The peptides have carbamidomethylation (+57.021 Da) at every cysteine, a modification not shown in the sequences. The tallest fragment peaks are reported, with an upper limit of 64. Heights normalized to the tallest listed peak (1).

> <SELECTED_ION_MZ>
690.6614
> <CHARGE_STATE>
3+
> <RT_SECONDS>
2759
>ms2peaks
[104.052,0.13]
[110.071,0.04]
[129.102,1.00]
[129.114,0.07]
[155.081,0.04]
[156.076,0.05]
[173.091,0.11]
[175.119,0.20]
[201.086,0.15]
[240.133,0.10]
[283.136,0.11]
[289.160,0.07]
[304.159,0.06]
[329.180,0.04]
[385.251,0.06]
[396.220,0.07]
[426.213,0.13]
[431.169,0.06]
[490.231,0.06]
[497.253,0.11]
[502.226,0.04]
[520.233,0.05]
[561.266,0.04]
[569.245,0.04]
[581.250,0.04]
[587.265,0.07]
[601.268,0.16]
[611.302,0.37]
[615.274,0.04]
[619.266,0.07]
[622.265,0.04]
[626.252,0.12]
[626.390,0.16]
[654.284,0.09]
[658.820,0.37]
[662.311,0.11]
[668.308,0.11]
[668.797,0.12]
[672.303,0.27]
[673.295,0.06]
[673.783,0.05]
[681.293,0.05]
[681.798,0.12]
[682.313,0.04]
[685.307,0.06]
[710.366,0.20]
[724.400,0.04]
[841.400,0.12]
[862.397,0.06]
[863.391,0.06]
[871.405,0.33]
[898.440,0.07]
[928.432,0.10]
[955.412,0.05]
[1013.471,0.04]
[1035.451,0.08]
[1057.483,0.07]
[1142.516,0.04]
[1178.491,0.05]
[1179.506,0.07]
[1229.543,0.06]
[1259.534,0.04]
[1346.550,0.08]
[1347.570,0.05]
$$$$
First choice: AEKPGQLSSDESMVNAHNR 99%
Intensity explained: 47%; From protein: Exopolysaccharide glucosyl ketal-pyruvate-transferase (pssM, Q9FCP2); Protein positions: 262-280; Protein's organism: Rhizobium leguminosarum; Observed mass: 2068.962 Da; Cleavage: one end was not made by the enzyme
Matched peaks: Imm-M 104.052 | Imm-H 110.071 | Imm-R 129.114 | int PG 155.081 | a(2) 173.091 | y(1) 175.119 | b(2) 201.086 | int PGQ 283.136 | y(2) 289.160 | b(3) 329.180 | int PGQL 396.220 | y(3) 426.213 | y(4) 497.253 | y(9)-H2O(2+) 520.233 | y(5) 611.302 | b(12)(2+) 615.274 | b(13)-NH3(2+) 672.303 | y(12)(2+) 673.783 | y(6) 710.366 | b(7) 724.400 | y(7) 841.400 | y(16)-H2O(2+) 862.397 | y(16)(2+) 871.405 | b(9) 898.440 | y(8) 928.432 | b(10) 1013.471 | y(9) 1057.483 | b(11) 1142.516 | b(12) 1229.543 | y(11) 1259.534 | y(12) 1346.550

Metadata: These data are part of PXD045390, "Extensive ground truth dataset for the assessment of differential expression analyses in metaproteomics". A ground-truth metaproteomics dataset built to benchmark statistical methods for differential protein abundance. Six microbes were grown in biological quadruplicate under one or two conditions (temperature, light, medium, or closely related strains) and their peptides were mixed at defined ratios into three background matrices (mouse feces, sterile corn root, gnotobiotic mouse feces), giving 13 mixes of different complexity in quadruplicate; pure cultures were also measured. The protease here was trypsin. Spectra from Orbitrap Exploris 480, fragmentation method HCD.